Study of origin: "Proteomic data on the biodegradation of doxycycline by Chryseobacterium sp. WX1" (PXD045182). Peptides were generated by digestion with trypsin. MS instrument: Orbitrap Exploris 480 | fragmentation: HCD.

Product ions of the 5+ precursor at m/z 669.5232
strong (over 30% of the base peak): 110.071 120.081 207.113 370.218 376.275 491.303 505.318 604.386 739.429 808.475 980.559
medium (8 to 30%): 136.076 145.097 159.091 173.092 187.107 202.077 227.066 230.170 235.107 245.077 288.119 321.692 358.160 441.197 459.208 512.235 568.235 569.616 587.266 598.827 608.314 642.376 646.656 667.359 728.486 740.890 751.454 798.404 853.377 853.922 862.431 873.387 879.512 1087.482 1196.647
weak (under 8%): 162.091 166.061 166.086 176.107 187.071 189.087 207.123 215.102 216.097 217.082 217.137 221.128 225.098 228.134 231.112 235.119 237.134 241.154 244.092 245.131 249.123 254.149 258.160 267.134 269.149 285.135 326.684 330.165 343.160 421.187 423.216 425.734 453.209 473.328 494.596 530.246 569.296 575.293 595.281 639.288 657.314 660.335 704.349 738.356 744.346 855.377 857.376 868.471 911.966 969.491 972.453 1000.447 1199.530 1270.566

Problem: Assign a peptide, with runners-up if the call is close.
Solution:
1. SFWVHSEVDFTADVQDFHSQLEPHEK(tmt) [very strong, 99%]

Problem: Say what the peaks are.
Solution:
- H immonium, 110.071
- F immonium, 120.081
- internal TA-CO, 145.097
- W immonium, 159.091
- internal TA, 173.092
- internal AD, 187.071
- internal VD-CO, 187.107
- internal SE-CO, 189.087
- a2, 207.113
- internal PH-CO, 207.123
- internal VD, 215.102
- internal SQ, 216.097
- internal SE, 217.082
- internal FT-CO, 221.128
- internal HS, 225.098
- internal VQ, 228.134
- intact tag, 230.170
- internal FT-H2O, 231.112
- b2, 235.107
- internal PH, 235.119
- internal VH, 237.134
- internal QD, 244.092
- internal FT, 249.123
- internal FH, 285.135
- internal TAD, 288.119
- y3 2+, 321.692
- internal DVQ, 343.160
- y4 2+, 370.218
- y1, 376.275
- b3, 421.187
- internal WVH, 423.216
- y5-H2O 2+, 425.734
- internal VHSE, 453.209
- y2, 505.318
- y12 3+, 575.293
- y8 2+, 598.827
- y13 3+, 608.314
- y3, 642.376
- y14 3+, 646.656
- b5, 657.314
- y9 2+, 667.359
- y4, 739.429
- y10 2+, 740.890
- b6, 744.346
- y11 2+, 798.404
- y12-NH3 2+, 853.922
- b7-H2O, 855.377
- y12 2+, 862.431
- y5, 868.471
- b7, 873.387
- y13 2+, 911.966
- b8, 972.453
- b9, 1087.482
- y8, 1196.647

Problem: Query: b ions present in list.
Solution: b2, b3, b5, b6, b7, b8 and b9.

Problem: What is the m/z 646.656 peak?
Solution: At m/z 646.656: y14 3+, corresponding to the last 14 residues (DVQDFHSQLEPHEK), charge 3+.